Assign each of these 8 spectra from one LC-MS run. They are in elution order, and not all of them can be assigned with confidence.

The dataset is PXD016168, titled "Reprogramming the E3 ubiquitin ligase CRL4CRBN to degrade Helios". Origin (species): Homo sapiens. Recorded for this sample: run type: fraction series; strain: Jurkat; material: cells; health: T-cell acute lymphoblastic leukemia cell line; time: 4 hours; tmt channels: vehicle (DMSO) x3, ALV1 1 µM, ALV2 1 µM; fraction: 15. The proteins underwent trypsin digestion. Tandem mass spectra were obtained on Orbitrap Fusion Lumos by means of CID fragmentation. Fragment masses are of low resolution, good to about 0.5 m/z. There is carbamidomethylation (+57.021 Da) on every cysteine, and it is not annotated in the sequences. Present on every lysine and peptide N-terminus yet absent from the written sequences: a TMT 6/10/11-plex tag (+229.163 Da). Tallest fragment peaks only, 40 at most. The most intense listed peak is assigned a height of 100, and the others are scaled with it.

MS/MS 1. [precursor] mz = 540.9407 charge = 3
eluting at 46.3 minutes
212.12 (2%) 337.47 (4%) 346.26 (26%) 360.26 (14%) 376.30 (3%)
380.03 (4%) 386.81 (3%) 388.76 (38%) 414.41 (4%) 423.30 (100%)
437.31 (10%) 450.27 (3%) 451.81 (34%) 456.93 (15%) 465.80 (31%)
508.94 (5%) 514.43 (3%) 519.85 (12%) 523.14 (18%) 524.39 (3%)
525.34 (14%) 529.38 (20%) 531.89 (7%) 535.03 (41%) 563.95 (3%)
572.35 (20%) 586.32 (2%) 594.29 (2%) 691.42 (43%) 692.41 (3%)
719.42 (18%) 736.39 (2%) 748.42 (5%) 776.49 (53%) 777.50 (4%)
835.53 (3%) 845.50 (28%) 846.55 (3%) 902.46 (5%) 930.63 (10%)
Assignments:
346.26,y6++
360.26,b6++
388.76,b7++
414.41,y8-H2O++
423.30,y8++
437.31,b8++
450.27,y3
451.81,y9++
456.93,b9-H2O++
465.80,b9++
514.43,b10++
525.34,y10++
535.03,precursor-H2O+++
572.35,b5
586.32,b12++
594.29,y5
691.42,y6
692.41,y6 iso1
719.42,b6
748.42,y7
776.49,b7
777.50,b7 iso1
845.50,y8
846.55,y8 iso1
902.46,y9
930.63,b9
Proposed peptide: GGGGNFGPGPGSNFR(+14.02)
Match probability: 0.85
Could also be: none
PTMs: methylation on R15
Cleavages seen: 7 of 14
From protein: Heterogeneous nuclear ribonucleoproteins A2/B1 (HNRNPA2B1, P22626)

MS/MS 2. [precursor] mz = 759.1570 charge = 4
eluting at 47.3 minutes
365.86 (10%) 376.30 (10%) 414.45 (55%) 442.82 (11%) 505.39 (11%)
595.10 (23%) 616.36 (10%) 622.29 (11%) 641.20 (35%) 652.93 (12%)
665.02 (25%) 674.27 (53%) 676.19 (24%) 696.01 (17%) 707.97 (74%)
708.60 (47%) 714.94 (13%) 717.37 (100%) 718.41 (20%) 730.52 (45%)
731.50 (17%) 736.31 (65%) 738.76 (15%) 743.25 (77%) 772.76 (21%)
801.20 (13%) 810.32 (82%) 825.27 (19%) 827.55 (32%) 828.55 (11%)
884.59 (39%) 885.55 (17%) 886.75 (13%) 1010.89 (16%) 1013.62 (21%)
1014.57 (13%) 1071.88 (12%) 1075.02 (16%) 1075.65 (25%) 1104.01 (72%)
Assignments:
365.86,y4++
376.30,y1
414.45,y5++
442.82,y6++
505.39,y2
595.10,b6++
622.29,b12+++
641.20,b13+++
674.27,b14+++
707.97,b8++
717.37,b15+++
730.52,y4
731.50,y4 iso1
736.31,b16+++
772.76,y17+++
801.20,y13-H2O++ or b18+++
810.32,y13++
825.27,b10++
827.55,y5
828.55,y5 iso1
884.59,y6
885.55,y6 iso1
1010.89,b14++
1013.62,y7
1014.57,y7 iso1
1075.02,b15++
1104.01,b16++
Proposed peptide: EPM(+15.99)DLKPEPHSQGVEGPPQEK selected as M+1
Match probability: 0.98
Could also be: none
PTMs: oxidation on M3
Cleavages seen: 12 of 20
From protein: E3 ubiquitin-protein ligase RNF25 (RNF25, Q96BH1)

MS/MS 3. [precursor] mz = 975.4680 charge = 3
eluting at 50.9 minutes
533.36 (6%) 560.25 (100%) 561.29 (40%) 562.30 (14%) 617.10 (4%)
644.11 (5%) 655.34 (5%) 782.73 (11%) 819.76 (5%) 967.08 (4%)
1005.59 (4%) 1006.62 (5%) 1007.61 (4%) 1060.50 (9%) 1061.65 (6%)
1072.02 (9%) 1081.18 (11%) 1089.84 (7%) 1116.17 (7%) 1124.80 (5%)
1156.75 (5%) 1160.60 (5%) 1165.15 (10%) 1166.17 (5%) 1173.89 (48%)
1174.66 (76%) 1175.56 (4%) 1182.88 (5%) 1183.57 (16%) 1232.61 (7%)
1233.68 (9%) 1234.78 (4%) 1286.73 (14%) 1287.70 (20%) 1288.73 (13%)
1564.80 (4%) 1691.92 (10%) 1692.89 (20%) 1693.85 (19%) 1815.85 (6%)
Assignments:
533.36,b3
560.25,y4
561.29,y4 iso1
617.10,y11++
782.73,b12++
819.76,y14++
1005.59,b7
1089.84,b18++
1173.89,b20-H2O++
1182.88,b20++
1232.61,y11
1286.73,b10
1691.92,b13
Proposed peptide: TTTPNM(+15.99)NPAINYQPQSSSSVPCQR selected as M+1
Match probability: 0.45
Could also be: TTTPNM(+15.99)N(+0.98)PAINYQPQSSSSVPCQR [0.25]; TTTPN(+0.98)M(+15.99)NPAINYQPQSSSSVPCQR [0.15]
From protein: Transcriptional repressor p66-beta (GATAD2B, Q8WXI9)

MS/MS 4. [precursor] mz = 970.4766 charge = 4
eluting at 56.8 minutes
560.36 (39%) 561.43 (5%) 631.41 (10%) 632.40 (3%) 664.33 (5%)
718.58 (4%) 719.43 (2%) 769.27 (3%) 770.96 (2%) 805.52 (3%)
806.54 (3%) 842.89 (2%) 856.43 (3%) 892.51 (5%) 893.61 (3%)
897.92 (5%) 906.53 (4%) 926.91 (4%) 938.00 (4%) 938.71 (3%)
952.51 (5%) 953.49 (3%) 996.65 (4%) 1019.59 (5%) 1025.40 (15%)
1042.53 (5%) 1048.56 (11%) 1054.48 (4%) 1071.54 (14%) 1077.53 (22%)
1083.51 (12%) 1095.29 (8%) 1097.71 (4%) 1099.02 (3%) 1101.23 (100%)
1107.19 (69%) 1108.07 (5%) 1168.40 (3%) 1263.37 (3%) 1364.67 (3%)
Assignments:
560.36,y3
561.43,y3 iso1
631.41,y4
632.40,y4 iso1
718.58,y5
719.43,y5 iso1
805.52,y6
892.51,y7
893.61,y7 iso1
1025.40,b27+++
1083.51,b29+++
1107.19,b30+++ or y30+++
1263.37,b22++
Proposed peptide: EVTSAHTAEETTGNNHSSLDLTTTCVSSSAPSK selected as M+1
Match probability: 0.65
Could also be: EVTSAHTAEETTGN(+0.98)NHSSLDLTTTCVSSSAPSK [0.10]; EVTSAHTAEETTGNN(+0.98)HSSLDLTTTCVSSSAPSK [0.10]
From protein: Forkhead box protein P1 (FOXP1, Q9H334)

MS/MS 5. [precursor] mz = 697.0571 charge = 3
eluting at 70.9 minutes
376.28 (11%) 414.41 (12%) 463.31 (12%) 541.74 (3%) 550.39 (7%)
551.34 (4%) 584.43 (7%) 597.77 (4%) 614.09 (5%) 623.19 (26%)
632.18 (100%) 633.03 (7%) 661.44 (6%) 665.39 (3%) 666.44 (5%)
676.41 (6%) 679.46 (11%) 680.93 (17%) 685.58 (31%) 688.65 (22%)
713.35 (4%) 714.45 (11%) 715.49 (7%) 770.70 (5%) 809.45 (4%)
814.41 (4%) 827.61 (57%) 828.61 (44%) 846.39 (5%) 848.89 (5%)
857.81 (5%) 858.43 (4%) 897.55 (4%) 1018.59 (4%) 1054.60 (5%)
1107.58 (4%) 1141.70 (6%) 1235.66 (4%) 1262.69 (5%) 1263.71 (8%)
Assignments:
376.28,y1
414.41,b6++
463.31,y2
550.39,y3
623.19,y11-H2O++ or y11-NH3++
632.18,y11++ or b11-H2O++
676.41,y5-H2O
679.46,y12-H2O++
688.65,y12++
714.45,b5
809.45,y6
827.61,b6
1262.69,y11
1263.71,b11-NH3
Proposed peptide: SVVAQIPPATSN(+0.98)GSSSK
Match probability: 0.75
Could also be: none

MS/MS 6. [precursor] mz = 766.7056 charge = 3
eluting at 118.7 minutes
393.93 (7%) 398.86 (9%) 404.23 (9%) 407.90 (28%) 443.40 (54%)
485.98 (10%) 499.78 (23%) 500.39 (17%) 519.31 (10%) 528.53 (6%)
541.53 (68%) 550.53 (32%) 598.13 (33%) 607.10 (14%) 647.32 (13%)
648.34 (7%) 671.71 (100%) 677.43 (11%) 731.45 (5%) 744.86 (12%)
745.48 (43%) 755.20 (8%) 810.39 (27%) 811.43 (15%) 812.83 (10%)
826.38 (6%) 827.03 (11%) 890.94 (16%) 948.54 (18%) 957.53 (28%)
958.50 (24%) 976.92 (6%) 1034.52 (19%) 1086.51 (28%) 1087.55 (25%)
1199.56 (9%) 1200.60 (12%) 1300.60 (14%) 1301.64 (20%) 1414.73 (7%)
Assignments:
404.23,y4
407.90,b5++
443.40,b6++
499.78,b7++
519.31,y5
541.53,y14+++
550.53,b8++
598.13,b9-H2O++
607.10,b9++
647.32,y6
648.34,y6 iso1
671.71,b10++
677.43,b4
744.86,b11++
810.39,y7
826.38,b12++
890.94,b13++
957.53,y8
976.92,b15++
1086.51,y9
1199.56,y10
1300.60,y11
Proposed peptide: CSLSHAITLEFYQDGN(+0.98)GR
Match probability: 0.65
Could also be: CSLSHAITLEFYQ(+0.98)DGNGR [0.15]

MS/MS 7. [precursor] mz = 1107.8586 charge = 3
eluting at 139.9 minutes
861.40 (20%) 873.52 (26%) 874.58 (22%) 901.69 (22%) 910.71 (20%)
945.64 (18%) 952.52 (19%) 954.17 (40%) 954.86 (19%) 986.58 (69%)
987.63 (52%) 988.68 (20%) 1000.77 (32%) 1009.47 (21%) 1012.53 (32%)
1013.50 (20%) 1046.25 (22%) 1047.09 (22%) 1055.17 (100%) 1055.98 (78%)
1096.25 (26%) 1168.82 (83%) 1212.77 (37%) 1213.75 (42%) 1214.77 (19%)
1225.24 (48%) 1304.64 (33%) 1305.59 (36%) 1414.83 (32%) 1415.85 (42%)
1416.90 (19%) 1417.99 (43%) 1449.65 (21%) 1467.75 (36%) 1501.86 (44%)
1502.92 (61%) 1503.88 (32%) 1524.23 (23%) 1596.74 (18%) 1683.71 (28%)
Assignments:
873.52,y7
910.71,b13++
945.64,b14-H2O++
954.17,b14++
986.58,y8
987.63,y8 iso1
1009.47,y18++
1168.82,b18++
1212.77,y10
1225.24,b19++
1305.59,b8
1414.83,y12
1417.99,b22++
1449.65,b10
1501.86,y13
1596.74,b11
1683.71,b12
Proposed peptide: SYECN(+0.98)EYEGSFSHSSDLILQQEVLTR
Match probability: 0.75
Could also be: SYECNEYEGSFSHSSDLILQQEVLTR selected as M+1 [0.15]
From protein: Zinc finger protein 655 (ZNF655, Q8N720)

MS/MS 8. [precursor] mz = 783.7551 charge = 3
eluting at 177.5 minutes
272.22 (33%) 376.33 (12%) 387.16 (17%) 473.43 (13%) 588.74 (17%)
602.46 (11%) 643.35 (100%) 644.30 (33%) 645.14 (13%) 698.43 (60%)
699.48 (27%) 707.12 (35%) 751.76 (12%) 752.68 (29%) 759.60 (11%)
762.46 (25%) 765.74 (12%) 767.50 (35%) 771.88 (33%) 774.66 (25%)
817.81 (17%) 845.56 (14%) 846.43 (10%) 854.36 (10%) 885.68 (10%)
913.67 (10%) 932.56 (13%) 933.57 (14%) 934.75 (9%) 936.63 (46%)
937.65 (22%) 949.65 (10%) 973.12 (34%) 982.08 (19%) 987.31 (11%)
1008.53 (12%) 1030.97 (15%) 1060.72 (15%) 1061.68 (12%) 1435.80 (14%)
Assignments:
272.22,y2
387.16,y3
473.43,b2
588.74,b10++
643.35,b4
644.30,b4 iso1
698.43,y6
699.48,y6 iso1
707.12,y13++
752.68,b13++
845.56,y7
846.43,y7 iso1
932.56,y8
936.63,b7
937.65,b7 iso1
987.31,y19-H2O++
1060.72,y9
1061.68,y9 iso1
Proposed peptide: QDAVPPVPAALQSM(+15.99)PTLDPR selected as M+1
Match probability: 0.90
Could also be: none
PTMs: oxidation on M14
Cleavages seen: 10 of 19
From protein: Zinc finger CCCH domain-containing protein 4 (ZC3H4, Q9UPT8)